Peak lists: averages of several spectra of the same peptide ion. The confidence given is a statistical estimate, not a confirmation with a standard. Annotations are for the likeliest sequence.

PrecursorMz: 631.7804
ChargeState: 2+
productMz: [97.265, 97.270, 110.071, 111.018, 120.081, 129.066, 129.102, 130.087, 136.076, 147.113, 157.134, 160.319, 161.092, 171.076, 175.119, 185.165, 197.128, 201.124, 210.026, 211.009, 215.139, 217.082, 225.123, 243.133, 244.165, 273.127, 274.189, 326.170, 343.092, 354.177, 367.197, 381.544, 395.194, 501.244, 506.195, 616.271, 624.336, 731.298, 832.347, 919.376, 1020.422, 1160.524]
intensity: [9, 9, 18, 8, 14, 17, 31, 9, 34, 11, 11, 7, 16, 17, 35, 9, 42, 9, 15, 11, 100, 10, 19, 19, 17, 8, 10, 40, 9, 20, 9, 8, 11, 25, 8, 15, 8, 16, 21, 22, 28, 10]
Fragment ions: 175.119 = y1+ +R, 354.177 = y2+ +Y(+15.99), 501.244 = y3+ +F, 616.271 = y4+ +D, 731.298 = y5+ +D, 832.347 = y6+ +T, 919.376 = y7+ +S, 1020.422 = y8+ +T, 243.133 = b2+ +EI, 225.123 = b2-H2O+, 326.170 = b3-H2O+, 215.139 = a2+, 217.082 = int TD, 120.081 = Imm-F, 136.076 = Imm-Y
Peptide call: EITSTDDFY(+15.99)R
How sure: 0.99
Modified residues: oxidation on Y9
Chemical formula: C54H79N13O22
Calculated mass: 1261.5463 Da
Matched intensity: 55%
Bonds covered: 8 of 9
Residues whose order the peaks leave open: E1-I2

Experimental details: The sample under study is from Escherichia coli. Dissociation method: HCD.